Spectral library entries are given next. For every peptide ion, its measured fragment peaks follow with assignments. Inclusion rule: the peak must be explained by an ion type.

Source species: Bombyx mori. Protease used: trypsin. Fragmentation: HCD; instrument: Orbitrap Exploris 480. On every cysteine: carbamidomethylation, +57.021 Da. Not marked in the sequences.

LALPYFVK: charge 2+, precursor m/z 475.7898
120.081 165 "immonium F"
129.102 114 "y1-H2O"
130.087 90 "y1-NH3"
136.076 70 "immonium Y"
147.113 211 "y1"
157.134 762 "a2"
183.150 60 "int(LP-CO)"
185.129 977 "b2"
211.145 58 "int(LP)"
219.150 52 "int(FV-CO)"
228.171 24 "y2-H2O"
233.129 186 "int(PY-CO)"
246.182 157 "y2"
247.145 26 "int(FV)"
261.124 498 "int(PY)"
282.182 18 "int(ALP)"
283.144 16 "int(YF-CO)"
298.214 19 "b3"
311.139 64 "int(YF)"
327.187 240 "y5^2"
374.207 55 "int(LPY)"
383.729 19 "y6^2"
393.250 327 "y3"
408.193 701 "int(PYF)"
445.245 14 "int(ALPY)"
507.261 184 "int(PYFV)"
521.276 99 "int(LPYF)"
556.315 173 "y4"
653.367 999 "y5"
766.452 305 "y6"
837.490 225 "y7"
Chance of being right: 0.99

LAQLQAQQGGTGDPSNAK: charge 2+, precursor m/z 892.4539
157.134 60 "a2"
185.129 122 "b2"
200.104 121 "int(AQ)"
214.155 55 "int(QL-CO)"
218.151 61 "y2"
242.150 127 "int(QL)"
299.136 36 "int(PSN)"
313.188 624 "b3"
328.162 52 "int(QAQ)"
332.193 58 "y3"
370.211 43 "int(QLQ)"
398.277 58 "a4"
419.225 33 "y4"
426.273 154 "b4"
441.247 81 "int(AQLQ)"
498.267 45 "y5-H2O"
499.255 72 "y5-NH3"
516.280 999 "y5"
537.306 50 "b5-NH3"
554.330 73 "b5"
608.344 37 "b6-NH3"
625.370 86 "b6"
631.306 40 "y6"
688.328 92 "y7"
789.378 61 "y8"
846.399 107 "y9"
903.419 363 "y10"
1014.453 152 "y11-NH3"
1031.478 137 "y11"
1141.524 43 "y12-H2O"
1142.512 136 "y12-NH3"
1159.538 119 "y12"
1213.550 51 "y13-NH3"
1230.576 327 "y13"
1341.609 109 "y14-NH3"
1358.633 144 "y14"
1471.715 82 "y15"
Chance of being right: 0.99

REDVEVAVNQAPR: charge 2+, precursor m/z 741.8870
157.109 93 "y1-H2O"
158.093 183 "y1-NH3"
175.119 306 "y1"
215.114 115 "int(NQ-CO)"
243.108 57 "int(NQ)"
255.146 286 "y2-NH3"
272.172 110 "y2"
286.152 85 "b2"
401.179 456 "b3"
629.292 112 "b5"
728.367 59 "b6"
732.880 90 "p-H2O^2"
733.376 999 "p-NH3^2"
755.420 80 "y7"
799.394 120 "b7"
854.487 135 "y8"
898.470 105 "b8"
983.529 113 "y9"
1012.496 80 "b9"
1082.596 399 "y10"
1112.575 53 "a10"
1140.569 72 "b10"
1197.616 96 "y11"
1211.604 172 "b11"
1326.664 145 "y12"
Chance of being right: 0.99

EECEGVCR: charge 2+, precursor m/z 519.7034
133.043 649 "immonium C(cam)"
158.093 58 "y1-NH3"
175.119 358 "y1"
231.098 294 "a2"
241.082 185 "b2-H2O"
259.092 85 "b2"
262.086 76 "int(EC-CO)"
272.071 63 "int(EC-H2O)"
290.081 144 "int(EC)"
318.124 130 "y2-NH3"
335.150 415 "y2"
347.104 84 "int(CEG)"
381.655 78 "y6-H2O^2"
390.661 79 "y6^2"
401.114 187 "b3-H2O"
491.240 999 "y4"
602.273 159 "y5-H2O"
620.284 564 "y5"
763.291 51 "y6-NH3"
780.315 589 "y6"
909.362 47 "y7"
Chance of being right: 0.99